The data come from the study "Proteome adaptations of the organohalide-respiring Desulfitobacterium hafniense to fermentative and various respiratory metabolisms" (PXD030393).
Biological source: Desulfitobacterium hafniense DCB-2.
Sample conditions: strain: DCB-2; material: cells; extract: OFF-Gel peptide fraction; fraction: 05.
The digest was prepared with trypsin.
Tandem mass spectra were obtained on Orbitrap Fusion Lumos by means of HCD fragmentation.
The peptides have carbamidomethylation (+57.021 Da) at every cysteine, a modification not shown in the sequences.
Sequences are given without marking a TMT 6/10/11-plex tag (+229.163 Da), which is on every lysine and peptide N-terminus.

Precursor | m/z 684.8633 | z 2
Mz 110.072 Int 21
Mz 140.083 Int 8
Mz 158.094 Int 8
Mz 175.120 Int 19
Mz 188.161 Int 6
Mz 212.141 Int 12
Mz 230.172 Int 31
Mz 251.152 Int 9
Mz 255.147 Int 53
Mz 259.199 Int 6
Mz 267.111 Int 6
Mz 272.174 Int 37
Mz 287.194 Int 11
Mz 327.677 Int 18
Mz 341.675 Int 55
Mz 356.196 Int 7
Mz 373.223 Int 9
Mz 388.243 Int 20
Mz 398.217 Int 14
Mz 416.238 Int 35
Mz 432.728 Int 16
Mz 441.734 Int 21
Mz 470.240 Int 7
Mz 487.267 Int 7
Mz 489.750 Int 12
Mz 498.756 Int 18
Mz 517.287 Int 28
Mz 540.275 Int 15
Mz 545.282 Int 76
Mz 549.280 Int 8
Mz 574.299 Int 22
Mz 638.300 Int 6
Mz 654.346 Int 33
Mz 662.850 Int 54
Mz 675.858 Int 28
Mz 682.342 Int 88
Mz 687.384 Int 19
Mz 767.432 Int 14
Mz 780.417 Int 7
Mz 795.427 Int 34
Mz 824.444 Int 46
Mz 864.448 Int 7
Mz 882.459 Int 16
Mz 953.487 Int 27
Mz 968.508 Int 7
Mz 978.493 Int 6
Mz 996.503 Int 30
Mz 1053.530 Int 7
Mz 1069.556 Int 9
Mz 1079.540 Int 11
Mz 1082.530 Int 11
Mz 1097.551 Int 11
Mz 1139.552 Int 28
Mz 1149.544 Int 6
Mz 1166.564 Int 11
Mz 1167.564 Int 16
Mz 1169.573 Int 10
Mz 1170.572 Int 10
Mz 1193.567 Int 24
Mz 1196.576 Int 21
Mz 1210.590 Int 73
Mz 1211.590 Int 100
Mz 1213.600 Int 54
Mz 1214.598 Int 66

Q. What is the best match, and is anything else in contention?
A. GEEHLSNTPR - secure, 99%

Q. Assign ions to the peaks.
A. 110.072 [immonium H], 158.094 [y1-NH3], 175.120 [y1], 230.172 [whole tag], 251.152 [internal HL], 255.147 [y2-NH3], 259.199 [a1], 267.111 [internal EH], 272.174 [y2], 287.194 [b1], 356.196 [y3-NH3], 373.223 [y3], 388.243 [a2], 398.217 [b5++], 416.238 [b2], 432.728 [b6-H2O++], 441.734 [b6++], 470.240 [y4-NH3], 487.267 [y4], 489.750 [b7-H2O++], 498.756 [b7++], 517.287 [a3], 540.275 [b8-H2O++], 545.282 [b3], 549.280 [b8++], 574.299 [y5], 654.346 [a4], 675.858 [precursor-H2O++], 682.342 [b4], 687.384 [y6], 767.432 [a5], 795.427 [b5], 824.444 [y7], 864.448 [b6-H2O], 882.459 [b6], 953.487 [y8], 968.508 [a7], 978.493 [b7-H2O], 996.503 [b7], 1069.556 [a8], 1079.540 [b8-H2O], 1082.530 [y9], 1097.551 [b8]

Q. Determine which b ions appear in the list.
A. b1, b2, b3, b4, b5, b6, b7 and b8.

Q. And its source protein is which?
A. Glutamate--tRNA ligase (gltX, Q250Q8), residues 212 to 221.